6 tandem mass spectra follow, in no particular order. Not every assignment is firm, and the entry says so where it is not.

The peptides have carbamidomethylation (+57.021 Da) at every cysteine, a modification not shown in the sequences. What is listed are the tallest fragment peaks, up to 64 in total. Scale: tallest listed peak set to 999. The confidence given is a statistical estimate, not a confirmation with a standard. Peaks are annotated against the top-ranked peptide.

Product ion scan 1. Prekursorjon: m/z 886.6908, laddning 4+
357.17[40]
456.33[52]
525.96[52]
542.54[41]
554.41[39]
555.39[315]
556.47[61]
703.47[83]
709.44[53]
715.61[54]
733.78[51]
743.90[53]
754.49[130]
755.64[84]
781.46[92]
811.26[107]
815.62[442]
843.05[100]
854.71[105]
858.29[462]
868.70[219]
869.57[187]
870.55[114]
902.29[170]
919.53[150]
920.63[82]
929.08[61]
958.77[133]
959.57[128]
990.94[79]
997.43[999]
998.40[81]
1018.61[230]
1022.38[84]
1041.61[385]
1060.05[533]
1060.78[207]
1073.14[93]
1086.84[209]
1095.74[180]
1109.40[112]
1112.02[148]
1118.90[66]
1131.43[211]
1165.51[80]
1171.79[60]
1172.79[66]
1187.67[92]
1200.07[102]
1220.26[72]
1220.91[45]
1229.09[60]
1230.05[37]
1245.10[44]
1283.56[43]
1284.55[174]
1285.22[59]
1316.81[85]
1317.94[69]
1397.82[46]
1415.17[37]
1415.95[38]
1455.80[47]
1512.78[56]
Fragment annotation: y(5) at 555.39 | y(17)^2 at 929.08 | y(21)^2 at 1165.51 | y(28)^3 at 1022.38 | y(29)^3 +G at 1041.61 | b(14)^2 at 715.61 | b(25)^3 at 902.29 | b(28)^3 +IGD at 997.43 | b(31)^3 +PFV at 1112.02 | y(22)-18^2 at 1220.91 | y(23)-18^2 at 1285.22 | b(8)-18 at 781.46 | y(5) 13C at 556.47
Leading candidate: DGIHGATFASEELTEESESK(+8.01)R(+10.01)PSVQIGDPFVGK(+8.01), probability 0.75

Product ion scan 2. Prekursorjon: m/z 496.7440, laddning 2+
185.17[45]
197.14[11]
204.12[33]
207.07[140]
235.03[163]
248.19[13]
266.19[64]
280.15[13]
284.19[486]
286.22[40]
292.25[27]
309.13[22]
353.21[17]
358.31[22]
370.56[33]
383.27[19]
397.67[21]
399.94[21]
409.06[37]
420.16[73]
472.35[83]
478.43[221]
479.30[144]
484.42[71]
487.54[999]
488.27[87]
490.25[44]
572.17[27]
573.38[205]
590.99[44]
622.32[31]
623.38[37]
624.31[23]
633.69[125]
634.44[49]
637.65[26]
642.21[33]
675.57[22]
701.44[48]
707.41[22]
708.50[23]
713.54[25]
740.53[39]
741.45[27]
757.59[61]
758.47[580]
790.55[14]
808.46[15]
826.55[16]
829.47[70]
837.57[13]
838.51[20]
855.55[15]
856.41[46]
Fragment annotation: y(1) +R(+10.01) at 185.17 | y(2) +T at 286.22 | y(3) +W at 472.35 | y(4) +T at 573.38 | y(5) +Q at 701.44 | y(6) +G at 758.47 | y(7) +A at 829.47 | b(2) +YA at 235.03 | b(3) +G at 292.25 | b(4) +Q at 420.16 | b(6) +TW at 707.41 | b(7) +T at 808.46 | a(2) at 207.07 | prec-18^2 at 487.54
Leading candidate: YAGQTWTR(+10.01), probability 0.99
Chemical formula: C38[13C]6H63N9[15N]4O13
Matched intensity: 55%
Order not fixed by the main ion series: none

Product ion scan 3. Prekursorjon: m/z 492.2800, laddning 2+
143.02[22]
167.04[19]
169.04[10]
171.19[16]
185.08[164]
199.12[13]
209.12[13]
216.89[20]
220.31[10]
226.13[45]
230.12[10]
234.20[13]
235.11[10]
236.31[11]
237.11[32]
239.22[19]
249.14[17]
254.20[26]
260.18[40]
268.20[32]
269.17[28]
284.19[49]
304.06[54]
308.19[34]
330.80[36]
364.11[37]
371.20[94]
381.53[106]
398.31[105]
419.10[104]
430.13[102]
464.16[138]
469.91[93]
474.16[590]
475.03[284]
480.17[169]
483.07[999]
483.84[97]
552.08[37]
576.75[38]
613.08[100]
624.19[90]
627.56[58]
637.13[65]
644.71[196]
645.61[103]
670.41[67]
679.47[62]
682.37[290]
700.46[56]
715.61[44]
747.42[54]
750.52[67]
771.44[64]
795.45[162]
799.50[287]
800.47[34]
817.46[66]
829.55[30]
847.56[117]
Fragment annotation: y(1) +R(+10.01) at 185.08 | y(3) +GE at 371.20 | y(5) +YR(+10.01) at 700.46 | y(7)^2 +II at 464.16 | b(3) +GII at 284.19 | b(6) +YR(+10.01)G at 670.41 | b(7) +E at 799.50 | y(5)-18 at 682.37 | y(6)-18 at 795.45 | y(6)-18^2 at 398.31 | a(2) at 143.02 | a(7) at 771.44 | prec-18^2 at 483.07 | b(7) 13C at 800.47
Leading candidate: GIIYR(+10.01)GER(+10.01), probability 0.99
Chemical formula: C30[13C]12H70N6[15N]8O12
Matched intensity: 44%
Protein: Valine--tRNA ligase (valS, A6QHJ8)
Position in protein: 165-172
Order not fixed by the main ion series: Y4-R5

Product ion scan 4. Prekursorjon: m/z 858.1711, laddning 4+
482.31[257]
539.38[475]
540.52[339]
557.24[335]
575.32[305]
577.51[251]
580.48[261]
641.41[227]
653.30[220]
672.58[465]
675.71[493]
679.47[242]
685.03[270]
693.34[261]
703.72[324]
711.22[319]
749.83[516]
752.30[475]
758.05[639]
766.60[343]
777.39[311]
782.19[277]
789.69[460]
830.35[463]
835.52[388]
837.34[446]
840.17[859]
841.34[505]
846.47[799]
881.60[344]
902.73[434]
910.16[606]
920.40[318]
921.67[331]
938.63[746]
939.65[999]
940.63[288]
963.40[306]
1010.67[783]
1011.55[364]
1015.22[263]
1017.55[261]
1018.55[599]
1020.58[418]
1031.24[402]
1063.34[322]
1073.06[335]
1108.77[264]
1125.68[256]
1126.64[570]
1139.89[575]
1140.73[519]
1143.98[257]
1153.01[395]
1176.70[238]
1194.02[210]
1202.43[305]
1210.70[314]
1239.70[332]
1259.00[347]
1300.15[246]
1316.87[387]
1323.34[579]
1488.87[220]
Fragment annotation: no ion series assigned
Leading candidate: unidentified

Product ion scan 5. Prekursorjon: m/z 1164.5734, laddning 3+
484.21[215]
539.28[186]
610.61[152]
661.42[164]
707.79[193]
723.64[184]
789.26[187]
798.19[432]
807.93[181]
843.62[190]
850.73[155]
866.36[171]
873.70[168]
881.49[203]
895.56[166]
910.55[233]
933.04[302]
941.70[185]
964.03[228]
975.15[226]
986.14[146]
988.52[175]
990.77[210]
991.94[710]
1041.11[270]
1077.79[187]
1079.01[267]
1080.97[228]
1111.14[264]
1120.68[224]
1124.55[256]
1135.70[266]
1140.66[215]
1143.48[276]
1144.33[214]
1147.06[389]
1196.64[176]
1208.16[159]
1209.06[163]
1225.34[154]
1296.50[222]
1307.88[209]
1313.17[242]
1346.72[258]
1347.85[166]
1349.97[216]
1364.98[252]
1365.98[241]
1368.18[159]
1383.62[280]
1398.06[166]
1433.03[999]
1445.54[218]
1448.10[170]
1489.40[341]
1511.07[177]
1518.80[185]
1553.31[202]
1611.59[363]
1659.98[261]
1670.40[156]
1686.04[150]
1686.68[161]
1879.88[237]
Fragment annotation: y(5) at 539.28 | y(6) +A at 610.61 | y(7) +L at 723.64 | y(10) +PVA at 990.77 | y(11) +S at 1077.79 | y(13) +ET at 1307.88 | y(14) +G at 1364.98 | b(18) at 1879.88 | b(23)^2 at 1208.16 | b(26)^2 +SPV at 1349.97 | y(14)-18 at 1346.72 | b(28)-18^2 at 1433.03 | y(14)-18 13C at 1347.85 | y(14) 13C at 1365.98
Leading candidate: AQGLEIGAQNTYFEDNGAFTGETSPVALADLGVK(+8.01), probability 0.60

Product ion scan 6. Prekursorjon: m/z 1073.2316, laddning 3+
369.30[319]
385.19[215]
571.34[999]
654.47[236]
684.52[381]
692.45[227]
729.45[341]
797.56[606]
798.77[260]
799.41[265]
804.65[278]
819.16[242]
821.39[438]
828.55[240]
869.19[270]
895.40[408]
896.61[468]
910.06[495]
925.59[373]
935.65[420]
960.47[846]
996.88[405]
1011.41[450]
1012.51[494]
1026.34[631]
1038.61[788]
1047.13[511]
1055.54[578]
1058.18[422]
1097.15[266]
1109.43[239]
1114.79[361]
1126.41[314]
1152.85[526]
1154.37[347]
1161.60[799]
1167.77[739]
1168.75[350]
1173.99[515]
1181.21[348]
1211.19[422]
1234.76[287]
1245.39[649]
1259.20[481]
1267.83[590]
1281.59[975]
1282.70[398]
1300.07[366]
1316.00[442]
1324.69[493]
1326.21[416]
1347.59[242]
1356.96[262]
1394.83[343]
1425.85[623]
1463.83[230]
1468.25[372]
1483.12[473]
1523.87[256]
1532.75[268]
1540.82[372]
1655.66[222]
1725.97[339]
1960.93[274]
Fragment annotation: y(3) +DVK(+8.01) at 369.30 | y(5) +SD at 571.34 | y(6) +I at 684.52 | y(7) +L at 797.56 | y(8) +V at 896.61 | y(9) +D at 1011.41 | y(11) +VG at 1167.77 | y(12) +N at 1281.59 | y(13) +L at 1394.83 | y(16) +DES at 1725.97 | y(29)^2 at 1468.25 | b(7) at 821.39 | b(8) +N at 935.65 | b(16)^2 at 804.65 | b(17)^2 +E at 869.19 | b(20)^2 +SLN at 1026.34 | b(23)^2 +VGD at 1161.60 | b(24)^2 +V at 1211.19 | b(25)^2 +L at 1267.83 | b(26)^2 +I at 1324.69 | b(29)^2 +SDD at 1483.12 | b(30)^2 +V at 1532.75 | y(14)-18 at 1463.83 | b(12)-17 at 1234.76 | y(11) 13C at 1168.75 | y(12) 13C at 1282.70
Leading candidate: FK(+8.01)PDVIINTGSAGALDESLNVGDVLISDDVK(+8.01), probability 0.50 / FK(+8.01)PDVIINTGSAGALDESLNVGDVIISDDVK(+8.01), probability 0.50
The I/L forms fit the peaks equally well.

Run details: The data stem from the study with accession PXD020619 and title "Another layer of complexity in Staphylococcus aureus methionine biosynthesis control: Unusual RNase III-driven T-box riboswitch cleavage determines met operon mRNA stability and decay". The specimen is from Staphylococcus aureus subsp. aureus str. Newman. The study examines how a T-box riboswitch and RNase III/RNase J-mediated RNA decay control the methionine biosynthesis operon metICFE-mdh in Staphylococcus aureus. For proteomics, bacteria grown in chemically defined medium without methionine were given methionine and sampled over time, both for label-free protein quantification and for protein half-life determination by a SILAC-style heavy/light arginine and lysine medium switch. Proteins were subjected to digestion with trypsin. Fragment tolerance: 0.5 m/z.